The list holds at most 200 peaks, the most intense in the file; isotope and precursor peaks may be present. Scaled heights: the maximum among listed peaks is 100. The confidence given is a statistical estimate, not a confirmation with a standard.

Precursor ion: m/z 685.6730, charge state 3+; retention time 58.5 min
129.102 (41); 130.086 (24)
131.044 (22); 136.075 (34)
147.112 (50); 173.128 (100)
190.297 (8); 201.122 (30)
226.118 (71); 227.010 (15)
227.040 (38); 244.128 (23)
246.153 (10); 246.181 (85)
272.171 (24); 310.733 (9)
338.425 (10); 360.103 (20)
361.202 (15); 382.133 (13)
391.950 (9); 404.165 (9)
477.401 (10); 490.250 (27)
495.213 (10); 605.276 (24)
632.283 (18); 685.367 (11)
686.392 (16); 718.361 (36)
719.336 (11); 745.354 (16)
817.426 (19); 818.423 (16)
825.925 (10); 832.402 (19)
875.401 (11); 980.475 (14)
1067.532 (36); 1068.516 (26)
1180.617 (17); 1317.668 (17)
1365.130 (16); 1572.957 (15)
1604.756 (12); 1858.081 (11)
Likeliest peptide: (carb)-SLLDEHHISYVIDEDVK - 90%
Mods: carbamylation on the N-terminus
Chemical formula: C90H139N23O32
Monoisotopic mass: 2053.9956 Da
Intensity explained: 70%
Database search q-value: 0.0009
Precursor neutral mass: 2053.997 Da
Matched peaks:
m/z 129.102: y1-H2O
m/z 130.086: y1-NH3
m/z 131.044: b1
m/z 136.075: Y immonium
m/z 147.112: y1
m/z 173.128: internal-IS-CO
m/z 201.122: internal-IS
m/z 226.118: b2-H2O
m/z 244.128: b2
m/z 246.181: y2
m/z 360.103: internal-DED
m/z 361.202: y3
m/z 382.133: internal-DEH
m/z 404.165: internal-EHH
m/z 490.250: y4
m/z 605.276: y5
m/z 718.361: y6
m/z 817.426: y7
m/z 818.423: y7 iso1
m/z 875.401: b7
m/z 980.475: y8
m/z 1067.532: y9
m/z 1180.617: y10
m/z 1317.668: y11

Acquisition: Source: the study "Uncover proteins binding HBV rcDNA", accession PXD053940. The sample derives from Homo sapiens. Conditions of this sample: strain: HepG2-NTCP-K7; material: cell extract; time: 5 min; extract: streptavidin bead pull-down, urea elution. Proteins were proteolysed with trypsin. MS/MS on Orbitrap Exploris 480, fragmentation by HCD.